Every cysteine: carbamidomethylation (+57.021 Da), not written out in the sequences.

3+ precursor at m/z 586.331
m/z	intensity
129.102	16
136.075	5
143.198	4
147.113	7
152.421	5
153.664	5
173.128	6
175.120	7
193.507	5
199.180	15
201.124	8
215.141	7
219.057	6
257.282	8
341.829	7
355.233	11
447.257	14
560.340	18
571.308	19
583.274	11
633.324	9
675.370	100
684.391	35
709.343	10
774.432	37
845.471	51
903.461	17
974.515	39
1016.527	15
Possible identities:
1) ILQTDIVEAVDIASAAK (0.99)
Modified residues: none; Molecular formula: C77H133N19O27; Calculated mass: 1755.9618 Da; Intensity explained: 75%; Cleavages seen: 10 of 16; Species: Mus musculus; Neutral mass: 1755.971 Da; Residues whose order the peaks leave open: I1-Q3, T4-D5, A13-A16
Fragment matches: 129.102 = y1-H2O, 147.113 = y1, 199.180 = a2, 201.124 = y2-NH3, 355.233 = b3, 447.257 = y5, 560.340 = y6, 571.308 = b5, 675.370 = y7, 684.391 = b6, 774.432 = y8, 845.471 = y9, 974.515 = y10

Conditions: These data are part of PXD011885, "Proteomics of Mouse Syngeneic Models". In terms of species, the sample is from Mus musculus. Digestion of the proteins employed trypsin. Fragmentation: HCD; instrument: Q Exactive.